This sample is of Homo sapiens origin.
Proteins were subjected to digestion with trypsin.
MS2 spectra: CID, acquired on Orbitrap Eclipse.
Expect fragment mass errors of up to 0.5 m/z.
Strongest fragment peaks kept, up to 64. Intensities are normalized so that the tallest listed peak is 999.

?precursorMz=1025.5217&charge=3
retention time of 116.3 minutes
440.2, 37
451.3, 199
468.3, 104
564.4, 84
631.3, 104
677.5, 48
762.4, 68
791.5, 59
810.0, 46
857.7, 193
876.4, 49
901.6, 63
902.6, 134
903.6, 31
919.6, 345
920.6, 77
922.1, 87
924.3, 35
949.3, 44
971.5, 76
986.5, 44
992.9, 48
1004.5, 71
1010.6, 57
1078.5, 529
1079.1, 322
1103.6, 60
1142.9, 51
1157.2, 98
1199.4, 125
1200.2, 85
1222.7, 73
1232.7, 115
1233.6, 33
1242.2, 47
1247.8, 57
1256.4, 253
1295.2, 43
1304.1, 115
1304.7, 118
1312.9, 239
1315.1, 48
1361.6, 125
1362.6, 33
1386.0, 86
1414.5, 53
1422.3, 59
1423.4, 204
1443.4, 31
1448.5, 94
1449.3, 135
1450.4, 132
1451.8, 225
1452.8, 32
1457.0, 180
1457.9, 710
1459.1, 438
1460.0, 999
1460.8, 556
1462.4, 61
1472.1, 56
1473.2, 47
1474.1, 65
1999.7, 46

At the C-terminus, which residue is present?
K, lysine.

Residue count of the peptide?
19 amino acid residues.

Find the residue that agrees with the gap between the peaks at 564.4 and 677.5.
Subtraction gives 113.1, which matches the residue mass of leucine or isoleucine (L/I) (113.1).

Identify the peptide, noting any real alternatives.
[TMTpro]-YYMNQVEETRYC[Carbamidomethyl]VDQNLLK[TMTpro] (high)

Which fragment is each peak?
451.3: y1
564.4: y2
677.5: y3
791.5: y4
919.6: y5
857.7: y11^2+
922.1: y12^2+
1157.2: y16^2+
1222.7: y17^2+
468.3: b1
631.3: b2
762.4: b3
876.4: b4
1004.5: b5
1103.6: b6
1232.7: b7
1361.6: b8
810.0: b10^2+
971.5: b12^2+
1078.5: b14^2+
1199.4: b16^2+
1256.4: b17^2+
1312.9: b18^2+
901.6: y5-H2O
902.6: y5-NH3
1295.2: y18-H2O^2+
440.2: a1
903.6: y5-NH3 13C
920.6: y5 13C
1233.6: b7 13C
1362.6: b8 13C

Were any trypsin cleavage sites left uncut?
1, after R10.

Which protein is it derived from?
Thimet oligopeptidase (THOP1, P52888), residues 339 to 357.

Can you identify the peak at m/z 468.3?
Identity of m/z 468.3: b1 - the first residue (Y), charge 1+.